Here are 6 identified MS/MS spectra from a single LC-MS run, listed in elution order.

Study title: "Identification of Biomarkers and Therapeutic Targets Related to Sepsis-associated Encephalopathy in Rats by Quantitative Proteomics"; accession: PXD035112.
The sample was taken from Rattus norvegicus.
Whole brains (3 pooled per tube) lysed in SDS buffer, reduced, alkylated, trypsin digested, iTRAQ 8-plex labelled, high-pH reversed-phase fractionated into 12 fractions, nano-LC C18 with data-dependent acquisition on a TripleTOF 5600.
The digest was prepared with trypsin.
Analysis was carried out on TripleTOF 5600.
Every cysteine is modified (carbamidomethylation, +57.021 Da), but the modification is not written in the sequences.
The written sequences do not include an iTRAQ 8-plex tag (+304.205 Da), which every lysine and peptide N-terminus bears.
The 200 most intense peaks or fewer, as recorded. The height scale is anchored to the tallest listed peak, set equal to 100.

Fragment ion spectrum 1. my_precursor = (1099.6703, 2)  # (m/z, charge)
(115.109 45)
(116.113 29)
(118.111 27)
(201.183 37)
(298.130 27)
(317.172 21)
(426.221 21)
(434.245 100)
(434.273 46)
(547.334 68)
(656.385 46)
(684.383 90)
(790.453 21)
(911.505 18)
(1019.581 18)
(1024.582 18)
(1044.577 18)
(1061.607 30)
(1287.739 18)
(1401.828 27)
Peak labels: y6 = 1061.607, y9 +NLI = 1401.828, b2 +EL = 547.334, y6-NH3 = 1044.577, reporter ion = 115.109, reporter ion = 116.113, reporter ion = 118.111
Peptide: ELHINLIPNKQDR (90%)

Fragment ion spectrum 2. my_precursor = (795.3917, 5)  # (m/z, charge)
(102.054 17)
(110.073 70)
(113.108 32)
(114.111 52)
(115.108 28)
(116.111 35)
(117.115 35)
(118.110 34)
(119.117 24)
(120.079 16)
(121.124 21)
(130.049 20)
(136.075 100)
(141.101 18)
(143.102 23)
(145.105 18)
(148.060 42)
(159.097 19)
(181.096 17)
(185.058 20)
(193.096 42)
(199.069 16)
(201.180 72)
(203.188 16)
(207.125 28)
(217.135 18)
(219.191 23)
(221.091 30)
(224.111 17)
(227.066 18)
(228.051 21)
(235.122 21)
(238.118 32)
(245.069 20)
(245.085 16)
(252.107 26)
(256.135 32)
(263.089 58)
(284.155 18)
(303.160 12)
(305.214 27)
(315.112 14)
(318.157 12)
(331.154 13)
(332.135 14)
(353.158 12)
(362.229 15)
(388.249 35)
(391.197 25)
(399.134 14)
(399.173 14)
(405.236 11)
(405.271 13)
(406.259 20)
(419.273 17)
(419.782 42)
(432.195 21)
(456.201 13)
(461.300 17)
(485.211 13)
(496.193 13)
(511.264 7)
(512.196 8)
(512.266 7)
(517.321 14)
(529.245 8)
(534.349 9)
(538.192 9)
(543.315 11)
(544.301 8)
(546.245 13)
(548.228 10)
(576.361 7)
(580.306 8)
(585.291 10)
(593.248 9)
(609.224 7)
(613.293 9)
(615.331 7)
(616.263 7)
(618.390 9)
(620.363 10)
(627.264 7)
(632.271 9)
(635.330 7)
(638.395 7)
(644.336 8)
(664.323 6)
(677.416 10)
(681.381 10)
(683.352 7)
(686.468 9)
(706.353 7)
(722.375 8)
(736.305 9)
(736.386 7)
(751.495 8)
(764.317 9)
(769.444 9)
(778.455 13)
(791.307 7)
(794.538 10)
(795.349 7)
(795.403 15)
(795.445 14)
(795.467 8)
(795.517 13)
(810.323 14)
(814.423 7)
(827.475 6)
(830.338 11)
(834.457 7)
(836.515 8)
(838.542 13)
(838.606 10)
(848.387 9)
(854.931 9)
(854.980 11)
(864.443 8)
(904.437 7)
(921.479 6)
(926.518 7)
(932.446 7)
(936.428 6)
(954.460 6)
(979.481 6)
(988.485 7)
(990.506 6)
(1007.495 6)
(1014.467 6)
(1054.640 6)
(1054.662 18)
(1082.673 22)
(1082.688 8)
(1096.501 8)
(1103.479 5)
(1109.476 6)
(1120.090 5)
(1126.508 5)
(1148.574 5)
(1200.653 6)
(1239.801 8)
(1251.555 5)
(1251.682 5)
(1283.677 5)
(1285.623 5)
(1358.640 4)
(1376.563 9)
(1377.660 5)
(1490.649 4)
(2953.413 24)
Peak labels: y1 +E = 148.060, y2 +D = 263.089, y7 = 810.323, b1 +T = 406.259, b2(2+) +K = 419.782, b4 +PF = 1082.688, b8(2+) = 769.444, b10(2+) +GN = 854.980, b14(3+) = 736.386, y1-H2O = 130.049, int. NHT = 353.158, int. LFHN = 512.266, imm. E = 102.054, imm. H = 110.073, imm. Y = 136.075, tag ion = 305.214, reporter ion = 113.108, reporter ion = 114.111, reporter ion = 115.108, reporter ion = 116.111, reporter ion = 117.115, reporter ion = 118.110, reporter ion = 119.117
Peptide: TKPFPWGDGNHTLFHNPHM(+15.99)NPLPTGYEDE (85%)

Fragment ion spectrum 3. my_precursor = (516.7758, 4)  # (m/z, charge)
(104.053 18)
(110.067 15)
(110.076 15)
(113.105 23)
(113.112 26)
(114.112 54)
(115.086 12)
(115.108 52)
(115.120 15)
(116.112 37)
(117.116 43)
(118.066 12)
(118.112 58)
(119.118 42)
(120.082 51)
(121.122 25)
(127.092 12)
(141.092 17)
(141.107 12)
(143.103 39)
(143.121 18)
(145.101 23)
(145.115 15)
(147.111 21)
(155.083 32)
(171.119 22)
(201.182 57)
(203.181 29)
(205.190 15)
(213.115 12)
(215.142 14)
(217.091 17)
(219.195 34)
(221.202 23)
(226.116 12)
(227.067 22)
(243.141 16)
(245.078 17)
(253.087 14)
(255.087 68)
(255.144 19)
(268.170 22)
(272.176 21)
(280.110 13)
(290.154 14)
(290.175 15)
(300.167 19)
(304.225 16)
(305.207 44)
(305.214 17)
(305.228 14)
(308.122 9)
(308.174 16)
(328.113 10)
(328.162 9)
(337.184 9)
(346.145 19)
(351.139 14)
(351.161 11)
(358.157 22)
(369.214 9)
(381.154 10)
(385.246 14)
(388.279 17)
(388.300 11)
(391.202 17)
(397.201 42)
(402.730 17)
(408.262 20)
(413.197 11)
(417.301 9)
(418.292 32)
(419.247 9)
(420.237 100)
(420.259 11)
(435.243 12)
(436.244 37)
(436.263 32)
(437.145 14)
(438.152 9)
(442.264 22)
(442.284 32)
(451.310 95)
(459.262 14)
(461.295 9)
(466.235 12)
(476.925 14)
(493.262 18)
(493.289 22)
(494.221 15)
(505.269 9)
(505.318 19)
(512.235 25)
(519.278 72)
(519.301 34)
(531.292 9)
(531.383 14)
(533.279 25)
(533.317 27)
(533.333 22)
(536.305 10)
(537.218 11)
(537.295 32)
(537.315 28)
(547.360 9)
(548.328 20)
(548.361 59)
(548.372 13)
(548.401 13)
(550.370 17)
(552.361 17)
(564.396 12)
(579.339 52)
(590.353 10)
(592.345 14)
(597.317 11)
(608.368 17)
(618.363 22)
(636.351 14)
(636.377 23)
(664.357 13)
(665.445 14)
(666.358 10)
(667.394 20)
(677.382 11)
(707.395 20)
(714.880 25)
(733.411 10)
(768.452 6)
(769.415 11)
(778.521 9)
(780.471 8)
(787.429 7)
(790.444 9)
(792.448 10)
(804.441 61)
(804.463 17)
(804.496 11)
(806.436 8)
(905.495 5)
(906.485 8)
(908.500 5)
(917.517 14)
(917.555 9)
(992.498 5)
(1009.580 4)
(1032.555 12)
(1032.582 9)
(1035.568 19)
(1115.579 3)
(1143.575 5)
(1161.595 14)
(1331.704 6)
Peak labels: y2 +PR = 272.176, y4 +GL = 442.284, y5 +H = 579.339, y5(2+) = 290.175, y6 +Q = 707.395, y7 +P = 804.441, y7(2+) = 402.730, y8 +L = 917.517, y8(2+) = 459.262, y10 +ED = 1161.595, y12 +GL = 1331.704, y12(2+) = 666.358, y13(2+) +P = 714.880, y13(3+) = 476.925, b2 +MT = 537.295, b3 +V = 636.377, b4 +P = 733.411, b5 +G = 790.444, b7 +LE = 1032.555, y2-NH3 = 255.144, y7-NH3 = 787.429, y10-H2O = 1143.575, y15-NH3(2+) = 806.436, b2-H2O = 519.301, b3-H2O = 618.363, a1 = 408.262, a3 = 608.368, imm. M = 104.053, tag ion = 305.214, reporter ion = 113.105, reporter ion = 113.112, reporter ion = 114.112, reporter ion = 115.108, reporter ion = 115.120, reporter ion = 116.112, reporter ion = 117.116, reporter ion = 118.112, reporter ion = 119.118, reporter ion = 121.122
Peptide: MTVPGLEDLPQHGLPR (99%)

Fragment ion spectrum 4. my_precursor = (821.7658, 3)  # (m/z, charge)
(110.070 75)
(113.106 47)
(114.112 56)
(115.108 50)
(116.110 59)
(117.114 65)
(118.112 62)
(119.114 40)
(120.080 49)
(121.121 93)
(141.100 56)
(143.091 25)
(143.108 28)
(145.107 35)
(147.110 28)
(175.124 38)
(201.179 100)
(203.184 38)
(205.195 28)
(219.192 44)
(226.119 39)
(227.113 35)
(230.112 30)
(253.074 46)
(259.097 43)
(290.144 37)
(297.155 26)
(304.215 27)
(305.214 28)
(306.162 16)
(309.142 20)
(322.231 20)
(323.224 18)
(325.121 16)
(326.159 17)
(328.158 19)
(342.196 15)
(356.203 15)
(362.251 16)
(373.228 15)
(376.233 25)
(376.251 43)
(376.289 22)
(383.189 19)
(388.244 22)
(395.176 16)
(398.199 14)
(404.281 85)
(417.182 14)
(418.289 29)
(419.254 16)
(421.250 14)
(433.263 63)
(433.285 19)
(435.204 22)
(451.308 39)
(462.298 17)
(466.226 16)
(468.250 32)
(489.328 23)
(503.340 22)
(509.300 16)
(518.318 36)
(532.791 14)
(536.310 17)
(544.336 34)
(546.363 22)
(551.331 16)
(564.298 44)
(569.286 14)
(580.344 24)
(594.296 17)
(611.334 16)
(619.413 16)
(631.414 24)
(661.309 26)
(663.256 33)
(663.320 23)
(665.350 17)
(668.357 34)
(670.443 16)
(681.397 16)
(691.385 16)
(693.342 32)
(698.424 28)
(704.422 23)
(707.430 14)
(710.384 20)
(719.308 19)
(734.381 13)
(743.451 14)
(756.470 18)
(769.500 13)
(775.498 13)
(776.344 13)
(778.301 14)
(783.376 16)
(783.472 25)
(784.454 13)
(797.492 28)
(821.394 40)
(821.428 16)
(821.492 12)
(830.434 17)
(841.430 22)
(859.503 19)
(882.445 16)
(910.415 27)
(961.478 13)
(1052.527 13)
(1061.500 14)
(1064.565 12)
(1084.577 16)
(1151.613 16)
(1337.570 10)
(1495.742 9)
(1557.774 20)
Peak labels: y5 = 611.334, y5(2+) = 306.162, y6 +G = 668.357, y7 +D = 783.376, y8 +V = 882.445, y10 +GL = 1052.527, b1 +V = 404.281, b3 +FF = 698.424, b4 +V = 797.492, y5-NH3 = 594.296, y6-NH3(2+) = 326.159, y7-H2O(2+) = 383.189, a1 = 376.289, imm. H = 110.070, tag ion = 305.214, reporter ion = 113.106, reporter ion = 114.112, reporter ion = 115.108, reporter ion = 116.110, reporter ion = 117.114, reporter ion = 118.112, reporter ion = 119.114, reporter ion = 121.121
Peptide: VFFVHEGYQGLVDGGEHIR (90%)

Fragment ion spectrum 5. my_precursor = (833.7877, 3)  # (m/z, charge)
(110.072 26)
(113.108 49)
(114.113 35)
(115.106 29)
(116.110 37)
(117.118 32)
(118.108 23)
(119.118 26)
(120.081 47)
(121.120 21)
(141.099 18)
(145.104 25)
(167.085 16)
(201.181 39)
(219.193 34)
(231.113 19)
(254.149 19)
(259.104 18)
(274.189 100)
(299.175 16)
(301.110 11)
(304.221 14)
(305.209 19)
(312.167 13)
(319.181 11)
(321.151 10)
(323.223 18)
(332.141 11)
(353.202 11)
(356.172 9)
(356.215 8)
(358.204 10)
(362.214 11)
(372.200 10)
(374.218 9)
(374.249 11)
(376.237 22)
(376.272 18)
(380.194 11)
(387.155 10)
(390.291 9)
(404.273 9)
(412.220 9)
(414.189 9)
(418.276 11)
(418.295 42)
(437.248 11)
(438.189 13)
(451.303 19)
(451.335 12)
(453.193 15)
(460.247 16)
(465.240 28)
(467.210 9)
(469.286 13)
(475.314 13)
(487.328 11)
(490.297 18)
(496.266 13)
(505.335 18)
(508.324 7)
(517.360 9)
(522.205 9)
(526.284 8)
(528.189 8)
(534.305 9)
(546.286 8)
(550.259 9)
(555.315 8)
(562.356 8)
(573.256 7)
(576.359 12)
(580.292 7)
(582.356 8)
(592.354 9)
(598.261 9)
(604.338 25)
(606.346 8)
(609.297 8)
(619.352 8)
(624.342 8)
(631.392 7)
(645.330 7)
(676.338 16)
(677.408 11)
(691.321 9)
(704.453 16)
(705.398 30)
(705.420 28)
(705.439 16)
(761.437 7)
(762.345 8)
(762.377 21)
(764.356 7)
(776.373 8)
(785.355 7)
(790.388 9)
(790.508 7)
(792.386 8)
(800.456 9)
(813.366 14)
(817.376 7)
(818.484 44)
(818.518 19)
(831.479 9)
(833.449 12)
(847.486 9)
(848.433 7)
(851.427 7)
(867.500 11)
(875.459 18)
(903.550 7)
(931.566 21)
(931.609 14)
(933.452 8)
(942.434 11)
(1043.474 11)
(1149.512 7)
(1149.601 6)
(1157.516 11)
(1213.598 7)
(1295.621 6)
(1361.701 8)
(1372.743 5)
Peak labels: y2 +VR = 274.189, y4 +AD = 460.247, y6 +TD = 676.338, y8 +EH = 942.434, y9 +T = 1043.474, y10 +N = 1157.516, b1 +L = 418.295, b2 +S = 505.335, b3 +A = 576.359, b4 +E = 705.398, b5 +L = 818.484, b6 +L = 931.566, y12-NH3(2+) = 691.321, y14-NH3(2+) = 776.373, b2-H2O = 487.328, a4 = 677.408, int. ELL = 356.215, imm. H = 110.072, tag ion = 305.209, reporter ion = 113.108, reporter ion = 114.113, reporter ion = 115.106, reporter ion = 116.110, reporter ion = 117.118, reporter ion = 118.108, reporter ion = 119.118, reporter ion = 121.120
Peptide: LSAELLLGQLNTEHTDADVR (99%)

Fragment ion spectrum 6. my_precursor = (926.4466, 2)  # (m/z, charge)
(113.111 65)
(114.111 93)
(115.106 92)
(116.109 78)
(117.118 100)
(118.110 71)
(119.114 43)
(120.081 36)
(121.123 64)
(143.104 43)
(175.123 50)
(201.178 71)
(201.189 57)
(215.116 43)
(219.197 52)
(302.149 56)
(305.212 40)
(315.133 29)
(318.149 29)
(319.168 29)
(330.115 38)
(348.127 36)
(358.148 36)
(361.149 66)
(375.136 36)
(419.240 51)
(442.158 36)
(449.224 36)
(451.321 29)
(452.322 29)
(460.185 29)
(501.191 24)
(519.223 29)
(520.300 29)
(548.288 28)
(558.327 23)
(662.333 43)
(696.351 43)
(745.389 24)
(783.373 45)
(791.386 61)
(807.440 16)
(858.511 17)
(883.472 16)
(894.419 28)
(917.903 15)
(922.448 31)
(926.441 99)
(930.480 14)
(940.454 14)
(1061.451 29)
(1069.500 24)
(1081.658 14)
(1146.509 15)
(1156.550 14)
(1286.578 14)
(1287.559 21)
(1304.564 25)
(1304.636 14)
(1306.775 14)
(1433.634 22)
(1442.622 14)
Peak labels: y3 +SGR = 319.168, y6 +MVF = 696.351, y7 +S = 783.373, y11 = 1304.564, y12 +E = 1433.634, b2 +NE = 548.288, b3 +N = 662.333, b4 +E = 791.386, b6 +MF = 1069.500, b8 +SM = 1287.559, y2-NH3 = 215.116, y3-NH3 = 302.149, y11-H2O = 1286.578, a2 = 520.300, precursor-NH3(2+) = 917.903, int. SMV = 318.149, tag ion = 305.212, reporter ion = 113.111, reporter ion = 114.111, reporter ion = 115.106, reporter ion = 116.109, reporter ion = 117.118, reporter ion = 118.110, reporter ion = 119.114, reporter ion = 121.123
Peptide: NENEMFSMVFSGR (99%)